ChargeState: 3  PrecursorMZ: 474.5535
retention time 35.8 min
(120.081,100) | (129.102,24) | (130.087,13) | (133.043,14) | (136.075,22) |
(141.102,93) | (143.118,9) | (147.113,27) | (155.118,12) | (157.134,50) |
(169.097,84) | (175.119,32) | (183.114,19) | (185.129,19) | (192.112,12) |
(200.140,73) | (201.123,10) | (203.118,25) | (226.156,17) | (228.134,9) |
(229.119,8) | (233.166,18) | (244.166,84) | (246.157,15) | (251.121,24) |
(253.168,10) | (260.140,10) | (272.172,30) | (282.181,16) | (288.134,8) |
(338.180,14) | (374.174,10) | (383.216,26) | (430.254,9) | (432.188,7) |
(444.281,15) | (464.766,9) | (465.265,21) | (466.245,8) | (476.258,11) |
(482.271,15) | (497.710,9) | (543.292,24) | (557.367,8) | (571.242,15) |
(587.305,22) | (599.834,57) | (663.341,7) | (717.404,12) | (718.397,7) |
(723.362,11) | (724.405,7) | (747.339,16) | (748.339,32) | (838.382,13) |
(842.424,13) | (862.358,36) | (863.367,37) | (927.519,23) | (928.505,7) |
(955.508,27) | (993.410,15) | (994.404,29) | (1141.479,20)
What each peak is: F immonium (120.081), C(cam) immonium (133.043), a2 (141.102), b2 (169.097), y1 (175.119), y3²⁺ (192.112), y2 (246.157), b3 (282.181), y6²⁺ (374.174), y3 (383.216), y5 (587.305), y6 (747.339), y7 (862.358), y7 isotope (863.367), y8 (993.410)
Candidate sequences:
#1 PAIFMDC(+57.02)GFHAR - firm
Formula: C63H92N18O16S2
Share of listed intensity explained: 36%
Backbone bonds with an ion: 9 of 11
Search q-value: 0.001
Source protein: Carboxypeptidase B (CPB1, P15086)
Protein positions: 167-178
Observed mass: 1420.639 Da
Stretches of unproven order: P1-A2, G8-F9

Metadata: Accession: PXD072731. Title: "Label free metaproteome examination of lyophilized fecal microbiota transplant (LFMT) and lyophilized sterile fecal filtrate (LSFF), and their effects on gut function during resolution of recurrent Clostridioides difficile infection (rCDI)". The specimen is from Homo sapiens. Digestion of the proteins employed trypsin. The fragmentation method was HCD, and the measurements were made on Orbitrap Exploris 480.